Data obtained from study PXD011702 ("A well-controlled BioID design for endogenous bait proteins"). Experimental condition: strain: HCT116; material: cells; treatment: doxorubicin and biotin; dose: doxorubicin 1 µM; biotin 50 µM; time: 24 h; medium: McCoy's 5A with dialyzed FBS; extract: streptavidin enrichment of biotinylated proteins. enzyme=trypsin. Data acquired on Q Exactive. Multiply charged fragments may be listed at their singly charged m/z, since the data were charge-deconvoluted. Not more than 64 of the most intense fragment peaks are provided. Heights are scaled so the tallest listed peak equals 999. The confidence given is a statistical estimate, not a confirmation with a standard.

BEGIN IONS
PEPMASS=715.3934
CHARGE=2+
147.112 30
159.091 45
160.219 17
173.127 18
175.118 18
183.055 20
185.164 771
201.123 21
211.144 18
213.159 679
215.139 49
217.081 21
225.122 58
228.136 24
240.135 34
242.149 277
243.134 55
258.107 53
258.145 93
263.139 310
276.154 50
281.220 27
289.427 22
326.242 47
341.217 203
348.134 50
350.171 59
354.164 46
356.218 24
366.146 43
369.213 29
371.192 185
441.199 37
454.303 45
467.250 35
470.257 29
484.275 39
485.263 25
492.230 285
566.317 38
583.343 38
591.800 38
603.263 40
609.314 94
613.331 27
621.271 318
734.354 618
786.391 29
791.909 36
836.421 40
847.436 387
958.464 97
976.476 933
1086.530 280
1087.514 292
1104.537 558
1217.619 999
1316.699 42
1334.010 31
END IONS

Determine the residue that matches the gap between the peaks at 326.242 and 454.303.
Between the peaks lies a gap of 128.061, matching glutamine (Q), for which the residue mass is 128.059.

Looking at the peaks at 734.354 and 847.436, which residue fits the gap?
The observed gap, 113.082, agrees with the residue mass of leucine or isoleucine (L/I), 113.084.

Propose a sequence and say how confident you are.
#1 LVLQEILESEEK 0.99

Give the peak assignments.
147.112 y1; 185.164 a2; 213.159 b2; 215.139 internal EI-CO; 217.081 internal ES; 225.122 internal EI-H2O; 242.149 internal LQ; 243.134 internal EI; 258.107 internal QE; 258.145 y2-H2O; 276.154 y2; 326.242 b3; 341.217 internal VLQ; 356.218 internal EIL; 371.192 internal LQE; 454.303 b4; 470.257 internal VLQE; 484.275 internal LQEI; 492.230 y4; 566.317 b5-NH3; 583.343 b5; 603.263 y5-H2O; 609.314 y10++; 621.271 y5; 734.354 y6; 847.436 y7; 958.464 y8-H2O; 976.476 y8; 1086.530 y9-H2O; 1087.514 y9-NH3; 1104.537 y9; 1217.619 y10; 1316.699 y11

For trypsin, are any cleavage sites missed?
Zero.

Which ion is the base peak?
It is y10 at m/z 1217.619: the last 10 residues (LQEILESEEK), charge 1+.

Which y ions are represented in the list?
y1, y2, y4, y5, y6, y7, y8, y9, y10 and y11.

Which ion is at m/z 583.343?
Peak m/z 583.343 -> b5: the first 5 residues (LVLQE), charge 1+.